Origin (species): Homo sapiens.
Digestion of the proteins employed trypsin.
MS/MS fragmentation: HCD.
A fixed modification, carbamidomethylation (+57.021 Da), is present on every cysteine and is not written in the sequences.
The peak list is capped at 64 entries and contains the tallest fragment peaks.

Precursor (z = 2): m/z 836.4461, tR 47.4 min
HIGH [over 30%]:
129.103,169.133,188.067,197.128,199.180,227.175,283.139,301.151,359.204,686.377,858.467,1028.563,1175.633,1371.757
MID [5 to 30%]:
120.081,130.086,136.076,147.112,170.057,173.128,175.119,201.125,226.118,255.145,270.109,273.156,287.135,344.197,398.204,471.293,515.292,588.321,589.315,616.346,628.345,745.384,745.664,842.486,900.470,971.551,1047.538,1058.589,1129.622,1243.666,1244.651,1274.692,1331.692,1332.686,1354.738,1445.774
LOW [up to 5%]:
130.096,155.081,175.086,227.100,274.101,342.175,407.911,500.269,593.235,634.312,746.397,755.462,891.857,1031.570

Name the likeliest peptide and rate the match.
[Carbamyl]-GSIPVFWSQRPNLK (0.90)

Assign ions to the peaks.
{"147.112": "y1", "471.293": "y4", "755.462": "y6", "842.486": "y7", "1028.563": "y8", "1175.633": "y9", "588.321": "y9^2+", "1274.692": "y10", "1371.757": "y11", "686.377": "y11^2+", "188.067": "b2", "301.151": "b3", "398.204": "b4", "129.103": "y1-18", "130.086": "y1-17", "1354.738": "y11-17", "170.057": "b2-18", "283.139": "b3-18", "273.156": "a3", "169.133": "int. PV-28", "173.128": "int. SI-28", "197.128": "int. PV", "201.125": "int. SI", "344.197": "int. PVF", "120.081": "immonium F"}